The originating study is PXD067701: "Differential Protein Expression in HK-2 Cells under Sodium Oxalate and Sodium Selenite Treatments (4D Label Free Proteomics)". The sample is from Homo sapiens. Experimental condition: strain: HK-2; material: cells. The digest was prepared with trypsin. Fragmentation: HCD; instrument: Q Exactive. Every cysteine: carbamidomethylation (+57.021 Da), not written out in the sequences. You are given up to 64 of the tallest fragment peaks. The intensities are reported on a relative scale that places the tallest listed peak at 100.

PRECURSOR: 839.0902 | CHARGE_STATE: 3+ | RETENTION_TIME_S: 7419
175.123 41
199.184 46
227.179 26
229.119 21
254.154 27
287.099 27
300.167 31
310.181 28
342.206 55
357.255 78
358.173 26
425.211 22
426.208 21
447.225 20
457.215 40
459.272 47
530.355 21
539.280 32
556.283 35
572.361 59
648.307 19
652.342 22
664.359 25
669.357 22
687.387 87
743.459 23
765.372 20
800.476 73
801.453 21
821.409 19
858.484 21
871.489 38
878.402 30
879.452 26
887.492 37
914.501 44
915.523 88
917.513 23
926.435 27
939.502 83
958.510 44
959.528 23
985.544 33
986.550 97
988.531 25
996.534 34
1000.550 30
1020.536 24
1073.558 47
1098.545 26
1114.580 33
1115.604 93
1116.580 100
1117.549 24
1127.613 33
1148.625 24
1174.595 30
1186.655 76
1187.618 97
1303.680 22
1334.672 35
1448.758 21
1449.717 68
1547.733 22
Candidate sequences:
1. GDNVAVIGEIDEETDSALDLGNIR [90%]
Mods: none
Elemental formula: C104H171N29O43
Intensity explained: 27%
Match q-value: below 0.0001
Organism: Homo sapiens
Order not fixed by the main ion series: G1-N3, V4-A5, G8-I10, D11-E12, D15-S16, G21-I23
Annotation:
- y1, 175.123
- b3, 287.099
- LDL internal, 342.206
- b5, 457.215
- y4, 459.272
- b6, 556.283
- y5, 572.361
- b7-NH3, 652.342
- b7, 669.357
- y6, 687.387
- y14-H2O(2+), 765.372
- y7, 800.476
- y8, 871.489
- y10, 1073.558
- y11, 1174.595
- y12, 1303.680
- y14, 1547.733